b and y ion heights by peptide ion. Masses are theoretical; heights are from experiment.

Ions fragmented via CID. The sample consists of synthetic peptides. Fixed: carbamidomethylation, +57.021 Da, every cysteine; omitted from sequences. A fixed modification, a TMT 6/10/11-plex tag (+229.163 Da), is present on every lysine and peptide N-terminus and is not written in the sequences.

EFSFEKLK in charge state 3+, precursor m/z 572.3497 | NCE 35
<pre>
359.2128 : 23 <b1>
376.2757 : 26 <y1>
423.8125 : 47 <y3++>
488.3338 : 11 <y4++>
489.3598 : 20 <y2>
506.2812 : 12 <b2>
561.8680 : 5 <y5++>
593.3132 : 8 <b3>
605.3840 : 32 <y6++>
613.8447 : 30 <b6++>
670.3867 : 34 <b7++>
678.9182 : 100 <y7++>
740.3817 : 7 <b4>
846.6177 : 3 <y3>
869.4243 : 22 <b5>
975.6603 : 2 <y4>
</pre>

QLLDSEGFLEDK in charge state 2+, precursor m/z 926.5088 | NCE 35
<pre>
358.2288 : 22 <b1>
376.2757 : 48 <y1>
471.3128 : 19 <b2>
491.3027 : 16 <y2>
584.3969 : 17 <b3>
620.3453 : 10 <y3>
699.4238 : 100 <b4>
733.4293 : 12 <y4>
786.4559 : 9 <b5>
880.4977 : 7 <y5>
915.4985 : 13 <b6>
937.5192 : 25 <y6>
972.5200 : 7 <b7>
1066.5618 : 8 <y7>
1119.5884 : 12 <b8>
1153.5939 : 85 <y8>
1232.6724 : 9 <b9>
1268.6207 : 23 <y9>
1361.7150 : 13 <b10>
1381.7048 : 17 <y10>
1476.7419 : 45 <b11>
1494.7889 : 20 <y11>
</pre>

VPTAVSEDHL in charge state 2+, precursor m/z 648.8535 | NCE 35
<pre>
269.1608 : 15 <y2>
329.2386 : 30 <b1>
384.1878 : 9 <y3>
484.7378 : 1 <y9++>
513.2303 : 3 <y4>
527.3391 : 2 <b3>
583.3062 : 100 <b9++>
598.3762 : 11 <b4>
600.2624 : 14 <y5>
697.4446 : 27 <b5>
699.3308 : 3 <y6>
770.3679 : 2 <y7>
784.4766 : 9 <b6>
871.4156 : 1 <y8>
913.5192 : 18 <b7>
968.4683 : 40 <y9>
1028.5461 : 68 <b8>
</pre>

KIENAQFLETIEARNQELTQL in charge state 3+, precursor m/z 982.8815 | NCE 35
<pre>
361.2082 : 2 <y3>
415.2810 : 3 <b3++>
472.3025 : 5 <b4++>
474.2922 : 2 <y4>
507.8210 : 3 <b5++>
571.8503 : 11 <b6++>
587.4281 : 4 <b1>
601.3122 : 1 <y10++>
603.3348 : 1 <y5>
645.3845 : 12 <b7++>
700.5121 : 2 <b2>
701.9266 : 15 <b8++>
731.3934 : 2 <y6>
766.4479 : 18 <b9++>
772.8994 : 2 <y13++>
816.9717 : 21 <b10++>
829.5547 : 4 <b3>
845.4363 : 2 <y7>
873.5137 : 6 <b11++>
902.9756 : 25 <y15++>
938.0350 : 27 <b12++>
943.5977 : 3 <b4>
1001.5374 : 8 <y8>
1002.5234 : 4 <y17++>
1014.6348 : 2 <b5>
1051.6041 : 11 <b14++>
1072.5746 : 13 <y9>
1108.6256 : 7 <b15++>
1142.6934 : 4 <b6>
1172.6549 : 32 <b16++>
1180.6083 : 1 <y20++>
1201.6172 : 14 <y10>
1237.1761 : 61 <b17++>
1289.7618 : 4 <b7>
1293.7183 : 100 <b18++>
1314.7012 : 5 <y11>
1344.2421 : 60 <b19++>
1402.8458 : 2 <b8>
1408.2714 : 3 <b20++>
1415.7489 : 5 <y12>
1531.8884 : 2 <b9>
1544.7915 : 3 <y13>
1657.8755 : 1 <y14>
</pre>

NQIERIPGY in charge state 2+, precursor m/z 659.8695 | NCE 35
<pre>
239.1026 : 2 <y2>
336.1554 : 31 <y3>
344.2131 : 10 <b1>
435.7534 : 100 <b5++>
449.2395 : 7 <y4>
472.2717 : 17 <b2>
492.2954 : 34 <b6++>
540.8218 : 9 <b7++>
569.3325 : 30 <b8++>
585.3558 : 19 <b3>
605.3406 : 25 <y5>
714.3984 : 28 <b4>
734.3832 : 9 <y6>
847.4672 : 13 <y7>
870.4995 : 10 <b5>
975.5258 : 9 <y8>
983.5836 : 16 <b6>
</pre>

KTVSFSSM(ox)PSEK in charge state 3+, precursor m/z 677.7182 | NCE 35
<pre>
344.7415 : 18 <b2++>
376.2757 : 18 <y1>
394.2757 : 9 <b3++>
437.7917 : 9 <b4++>
505.3183 : 9 <y2>
511.3260 : 18 <b5++>
554.8420 : 27 <b6++>
592.3503 : 18 <y3>
598.3580 : 45 <b7++>
689.4031 : 100 <y4>
828.4394 : 9 <b11++>
</pre>

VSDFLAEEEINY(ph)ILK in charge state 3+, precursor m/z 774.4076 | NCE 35
<pre>
329.2386 : 5 <b1>
376.2757 : 100 <y1>
416.2707 : 5 <b2>
480.2619 : 12 <y5++>
489.3598 : 71 <y2>
531.2976 : 5 <b3>
536.8039 : 17 <y6++>
601.3252 : 10 <y7++>
602.4438 : 49 <y3>
665.8465 : 7 <y8++>
678.3660 : 15 <b4>
730.3678 : 37 <y9++>
765.8864 : 61 <y10++>
791.4501 : 12 <b5>
822.4283 : 2 <y11++>
845.4735 : 20 <y4>
862.4872 : 27 <b6>
895.9626 : 5 <y12++>
959.5165 : 27 <y5>
991.5298 : 15 <b7>
996.9921 : 2 <y14++>
1072.6005 : 5 <y6>
1120.5724 : 7 <b8>
1249.6150 : 15 <b9>
1362.6990 : 15 <b10>
</pre>

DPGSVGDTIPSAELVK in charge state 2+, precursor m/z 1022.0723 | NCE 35
<pre>
345.1971 : 32 <b1>
376.2757 : 24 <y1>
442.2499 : 2 <b2>
475.3441 : 11 <y2>
499.2714 : 3 <b3>
586.3034 : 11 <b4>
588.4282 : 16 <y3>
593.8658 : 2 <y9++>
685.3718 : 12 <b5>
717.4708 : 9 <y4>
742.3933 : 5 <b6>
788.5079 : 6 <y5>
849.9774 : 14 <y15++>
857.4202 : 71 <b7>
875.5400 : 7 <y6>
958.4679 : 22 <b8>
972.5927 : 100 <y7>
1071.5520 : 38 <b9>
1085.6768 : 7 <y8>
1168.6047 : 3 <b10>
1186.7245 : 57 <y9>
1255.6367 : 3 <b11>
1301.7513 : 4 <y10>
1326.6738 : 3 <b12>
1358.7728 : 26 <y11>
1455.7164 : 12 <b13>
1457.8413 : 6 <y12>
1544.8733 : 4 <y13>
1568.8005 : 7 <b14>
1601.8948 : 2 <y14>
1667.8689 : 14 <b15>
1698.9475 : 49 <y15>
</pre>

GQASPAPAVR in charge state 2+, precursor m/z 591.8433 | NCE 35
<pre>
175.1190 : 12 <y1>
257.1608 : 7 <y5++>
274.1874 : 3 <y2>
287.1917 : 14 <b1>
305.6872 : 1 <y6++>
345.2245 : 1 <y3>
415.2502 : 28 <b2>
442.2773 : 20 <y4>
486.2874 : 30 <b3>
513.3143 : 10 <y5>
573.3194 : 100 <b4>
610.3671 : 47 <y6>
670.3721 : 4 <b5>
697.3992 : 29 <y7>
741.4092 : 95 <b6>
768.4363 : 30 <y8>
838.4620 : 1 <b7>
896.4948 : 11 <y9>
909.4991 : 33 <b8>
1008.5676 : 56 <b9>
</pre>

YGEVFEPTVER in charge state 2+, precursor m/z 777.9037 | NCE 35
<pre>
304.1616 : 1 <y2>
365.6901 : 5 <y6++>
393.2336 : 11 <b1>
403.2299 : 1 <y3>
450.2550 : 6 <b2>
579.2976 : 41 <b3>
601.3304 : 89 <y5>
678.3660 : 25 <b4>
730.3730 : 7 <y6>
825.4344 : 22 <b5>
877.4414 : 20 <y7>
954.4770 : 100 <b6>
976.5098 : 27 <y8>
1051.5298 : 1 <b7>
1105.5524 : 5 <y9>
1152.5775 : 6 <b8>
1162.5739 : 27 <y10>
1251.6459 : 5 <b9>
1380.6885 : 19 <b10>
</pre>

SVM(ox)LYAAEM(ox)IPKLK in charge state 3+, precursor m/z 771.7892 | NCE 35
<pre>
376.2757 : 17 <y1>
416.2707 : 6 <b2>
423.8125 : 6 <y3++>
472.3389 : 94 <y4++>
489.3598 : 11 <y2>
528.8809 : 17 <y5++>
563.3060 : 6 <b3>
602.3986 : 17 <y6++>
666.9199 : 6 <y7++>
676.3901 : 17 <b4>
702.4385 : 6 <y8++>
737.9570 : 11 <y9++>
819.4886 : 6 <y10++>
839.4534 : 17 <b5>
846.6177 : 17 <y3>
876.0307 : 6 <y11++>
910.4905 : 22 <b6>
913.0038 : 6 <b12++>
943.6705 : 100 <y4>
949.5484 : 6 <y12++>
969.5458 : 11 <b13++>
981.5276 : 11 <b7>
1056.7545 : 11 <y5>
1110.5703 : 11 <b8>
1257.6057 : 6 <b9>
</pre>

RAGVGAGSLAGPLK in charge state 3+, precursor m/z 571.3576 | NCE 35
<pre>
293.7099 : 31 <y3++>
322.2206 : 9 <y4++>
357.7392 : 3 <y5++>
371.2321 : 2 <b6++>
376.2757 : 39 <y1>
386.2713 : 2 <b1>
399.7428 : 3 <b7++>
414.2812 : 1 <y6++>
443.2588 : 37 <b8++>
486.3080 : 12 <y8++>
489.3598 : 23 <y2>
499.8009 : 92 <b9++>
514.3299 : 1 <b3>
521.8265 : 13 <y9++>
535.3194 : 100 <b10++>
550.3373 : 8 <y10++>
563.8301 : 24 <b11++>
586.4125 : 56 <y3>
612.3565 : 5 <b12++>
613.3983 : 1 <b4>
643.4340 : 79 <y4>
668.8986 : 6 <b13++>
714.4711 : 39 <y5>
741.4569 : 4 <b6>
798.4783 : 3 <b7>
827.5552 : 3 <y6>
885.5104 : 8 <b8>
971.6087 : 2 <y8>
998.5944 : 8 <b9>
1069.6316 : 10 <b10>
1126.6531 : 9 <b11>
</pre>

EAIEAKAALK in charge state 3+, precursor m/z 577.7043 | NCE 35
<pre>
359.2128 : 21 <b1>
376.2757 : 30 <y1>
430.2499 : 20 <b2>
489.3598 : 21 <y2>
494.8496 : 15 <y5++>
530.3682 : 100 <y6++>
543.3340 : 19 <b3>
550.8394 : 41 <b6++>
560.3969 : 23 <y3>
586.3580 : 29 <b7++>
594.8895 : 28 <y7++>
621.8765 : 30 <b8++>
631.4340 : 29 <y4>
651.4315 : 28 <y8++>
672.3766 : 41 <b4>
678.4186 : 37 <b9++>
686.9500 : 44 <y9++>
743.4137 : 11 <b5>
988.6919 : 2 <y5>
1059.7290 : 1 <y6>
1242.7458 : 1 <b8>
</pre>

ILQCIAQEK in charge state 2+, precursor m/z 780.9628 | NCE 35
<pre>
343.2543 : 67 <b1>
376.2757 : 57 <y1>
456.3383 : 53 <b2>
505.3183 : 37 <y2>
584.3969 : 57 <b3>
609.8394 : 2 <y8++>
633.3769 : 40 <y3>
704.4140 : 94 <y4>
744.4276 : 50 <b4>
817.4981 : 40 <y5>
857.5116 : 50 <b5>
928.5488 : 41 <b6>
977.5287 : 71 <y6>
1056.6073 : 30 <b7>
1105.5873 : 62 <y7>
1185.6499 : 46 <b8>
1218.6714 : 100 <y8>
</pre>